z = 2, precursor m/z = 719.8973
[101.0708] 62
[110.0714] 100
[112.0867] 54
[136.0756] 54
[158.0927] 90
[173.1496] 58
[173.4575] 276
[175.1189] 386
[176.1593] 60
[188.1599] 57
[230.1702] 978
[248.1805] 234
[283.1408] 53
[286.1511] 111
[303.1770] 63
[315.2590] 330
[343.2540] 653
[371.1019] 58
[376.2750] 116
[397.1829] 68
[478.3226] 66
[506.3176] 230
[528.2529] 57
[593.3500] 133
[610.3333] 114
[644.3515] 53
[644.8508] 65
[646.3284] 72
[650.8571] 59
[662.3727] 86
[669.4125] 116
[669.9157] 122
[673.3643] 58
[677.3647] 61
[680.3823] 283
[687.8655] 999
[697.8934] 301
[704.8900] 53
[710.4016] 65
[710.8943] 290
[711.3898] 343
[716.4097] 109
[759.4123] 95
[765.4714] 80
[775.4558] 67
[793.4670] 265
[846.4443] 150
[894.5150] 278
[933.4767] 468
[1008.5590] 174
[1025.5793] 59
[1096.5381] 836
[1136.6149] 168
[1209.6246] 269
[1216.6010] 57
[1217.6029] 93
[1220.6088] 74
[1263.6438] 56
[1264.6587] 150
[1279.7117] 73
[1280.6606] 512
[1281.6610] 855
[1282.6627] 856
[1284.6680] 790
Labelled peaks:
whole tag	230.1702
y9	1096.5381
b1	343.2540
y8	933.4767
y1	175.1189
precursor-NH3++	711.3898
a1	315.2590
precursor-H2O++	710.8943
b4	680.3823
b6	894.5150
b5	793.4670
b2	506.3176
b7	1008.5590
b8	1136.6149
y7	846.4443
b3	593.3500
y2-NH3	286.1511
y6	759.4123
y1-NH3	158.0927
b4-H2O	662.3727
a5	765.4714
y5	646.3284
b5-H2O	775.4558
a2	478.3226
y2	303.1770
Imm-Q	101.0708
y4-NH3	528.2529
Imm-Y	136.0756
Imm-R-NH3	112.0867
Likeliest peptide: [TMT6plex]-LYSSITNQQR
Probability: 0.99
Formula: C59[13C]4H104N17[15N]O20
Calculated monoisotopic mass: 1437.7779 Da
Mass error: +1.5 ppm
Bond coverage: 9 of 9
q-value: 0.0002
Protein match: Centrosome-associated protein ALMS1 (ALMS1, Q8TCU4)
Taxon: Homo sapiens

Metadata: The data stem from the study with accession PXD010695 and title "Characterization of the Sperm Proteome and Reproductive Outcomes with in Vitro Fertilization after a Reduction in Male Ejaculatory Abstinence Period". Taxon: Homo sapiens. Experimental condition: material: sperm from semen; clinical group: normal. Protein digestion was performed with trypsin. Which instrument and fragmentation? Orbitrap Fusion and HCD.